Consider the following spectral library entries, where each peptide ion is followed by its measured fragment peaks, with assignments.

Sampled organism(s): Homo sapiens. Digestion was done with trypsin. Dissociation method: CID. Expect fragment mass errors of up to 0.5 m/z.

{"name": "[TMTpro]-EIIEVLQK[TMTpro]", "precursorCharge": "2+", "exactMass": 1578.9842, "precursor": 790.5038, "ms2": [[434.3, 425, "b1"], [435.4, 99, "b1+i"], [451.4, 501, "y1"], [519.4, 90, "a2"], [547.3, 447, "b2"], [562.4, 191], [564.5, 104], [579.5, 441, "y2"], [580.3, 115, "y2+i"], [637.4, 137], [660.5, 361, "b3"], [692.6, 590, "y3"], [702.0, 111], [717.5, 78], [721.3, 94], [732.8, 120], [752.0, 84], [759.7, 78], [761.4, 80], [767.1, 98], [768.0, 113], [769.2, 215], [770.1, 143], [773.1, 101], [774.3, 87], [776.1, 139], [779.4, 115], [781.4, 143], [782.2, 188], [848.5, 108], [867.5, 185], [880.0, 116], [885.4, 93], [888.6, 624, "b5"], [889.9, 81], [902.7, 99, "y5-H2O"], [903.7, 92], [906.1, 115], [920.0, 89], [920.7, 251, "y5"], [921.7, 85, "y5+i"], [940.7, 113], [958.6, 94], [971.1, 105], [974.1, 87], [983.9, 79, "b6-H2O"], [1001.8, 579, "b6"], [1002.7, 150, "b6+i"], [1033.8, 349, "y6"], [1057.9, 96], [1129.8, 271, "b7"], [1130.8, 112, "b7+i"], [1146.9, 306, "y7"], [1147.8, 87, "y7+i"], [1351.0, 137], [1408.0, 98], [1419.1, 134], [1420.0, 272], [1421.0, 161], [1423.1, 102], [1424.1, 183], [1425.0, 198], [1426.1, 999], [1427.1, 199]]}
Chance of being right: 98%

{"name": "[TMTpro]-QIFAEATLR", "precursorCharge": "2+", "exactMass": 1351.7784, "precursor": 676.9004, "ms2": [[433.3, 224, "b1"], [451.4, 379], [460.3, 159, "y4"], [471.0, 999], [479.5, 662], [488.4, 124], [522.4, 352], [536.1, 876], [545.0, 175], [546.5, 132, "b2"], [564.4, 122], [572.1, 350], [617.3, 118], [619.2, 115], [620.4, 115], [622.6, 145], [625.0, 126], [628.7, 138], [633.6, 155], [642.7, 119], [645.0, 666], [648.4, 134], [650.0, 138], [650.9, 179], [655.2, 295], [656.0, 309], [657.1, 259], [659.7, 166], [660.3, 217, "y6"], [661.5, 598], [664.6, 300], [665.4, 138], [666.4, 122], [668.2, 385, "prec-H2O²⁺"], [686.1, 114], [692.7, 132], [710.3, 185], [711.3, 128], [714.8, 127], [764.6, 182, "b4"], [789.8, 173], [799.7, 119], [806.1, 167], [807.3, 171, "y7"], [808.1, 163], [823.5, 176], [824.5, 119], [848.8, 194], [893.7, 259, "b5"], [919.9, 115], [920.6, 288, "y8"], [937.6, 268], [940.6, 755], [941.6, 403], [964.7, 120, "b6"], [1088.8, 262], [1089.8, 195], [1191.8, 172], [1192.8, 262], [1193.9, 119], [1195.9, 198], [1196.9, 316], [1197.9, 302], [1198.9, 385]]}
Chance of being right: 98%

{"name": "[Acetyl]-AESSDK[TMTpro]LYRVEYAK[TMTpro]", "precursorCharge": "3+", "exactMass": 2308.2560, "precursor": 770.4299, "ms2": [[451.4, 51, "y1"], [482.6, 14], [522.5, 17], [535.2, 16], [539.6, 16], [579.1, 18], [593.7, 268, "y9³⁺"], [617.0, 20], [661.4, 17], [667.1, 15], [685.5, 51, "y3"], [686.7, 29], [690.0, 90, "b9-H2O²⁺ or y12³⁺"], [694.8, 20], [699.2, 33, "b9²⁺"], [703.2, 28], [733.2, 43], [734.7, 15], [735.7, 16], [738.7, 40], [746.4, 20], [748.9, 29], [749.7, 58], [751.6, 28], [754.4, 21], [757.8, 15], [758.8, 22], [762.1, 31], [791.8, 14], [799.1, 21], [804.7, 15], [809.5, 37], [812.8, 124, "b11²⁺"], [813.7, 65], [814.7, 26], [833.2, 16], [880.0, 42], [894.9, 30], [913.7, 26, "y5"], [920.1, 15], [930.6, 16], [939.5, 25], [957.0, 26], [957.8, 25], [964.9, 18], [975.9, 23], [994.8, 17], [1003.6, 16], [1008.5, 14], [1022.6, 17], [1041.0, 88], [1041.8, 20], [1069.5, 98, "y6"], [1070.2, 23], [1075.1, 27], [1076.8, 16], [1077.5, 20, "b7"], [1078.5, 999], [1079.3, 220], [1080.0, 23], [1084.1, 14], [1093.0, 31], [1093.8, 18], [1385.1, 15]]}
Chance of being right: 99%

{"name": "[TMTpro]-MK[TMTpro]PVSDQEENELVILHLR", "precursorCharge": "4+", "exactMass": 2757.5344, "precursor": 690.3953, "ms2": [[326.5, 45], [375.9, 31, "y6²⁺"], [425.4, 173, "y3"], [426.3, 35, "y3+i"], [432.7, 52], [435.0, 239, "b2²⁺"], [508.7, 63], [533.0, 229, "b4²⁺"], [538.4, 235, "y4"], [539.5, 66, "y4+i"], [554.0, 49, "y9²⁺"], [555.0, 28], [576.6, 82, "b5²⁺"], [589.9, 39], [618.6, 41, "y10²⁺"], [627.1, 95], [627.9, 32], [633.0, 999], [634.2, 239], [635.1, 43], [651.6, 305, "y5"], [652.5, 138, "y5+i"], [665.0, 84], [670.3, 92], [678.8, 31], [682.1, 44], [698.2, 131, "b7²⁺"], [703.5, 41], [738.4, 25], [750.6, 262, "y6"], [751.6, 147, "y6+i"], [752.6, 39], [753.7, 32], [762.7, 215, "b8²⁺"], [763.4, 56], [775.3, 53], [813.0, 39], [819.0, 78], [824.8, 81, "b16³⁺"], [827.3, 302, "b9²⁺"], [828.2, 59], [862.2, 42], [863.7, 119, "y7"], [864.6, 83, "y7+i"], [865.8, 34], [867.0, 78], [867.8, 58], [868.8, 95], [881.2, 38], [884.3, 121, "b10²⁺"], [939.9, 41], [940.6, 45], [948.8, 484, "b11²⁺"], [949.6, 91], [950.3, 44], [992.8, 33, "y8"], [996.6, 61], [1005.3, 214, "b12²⁺"], [1006.1, 75], [1046.4, 36], [1054.9, 141, "b13²⁺"], [1055.8, 47], [1106.8, 38, "y9"], [1111.5, 48]]}
Chance of being right: 99%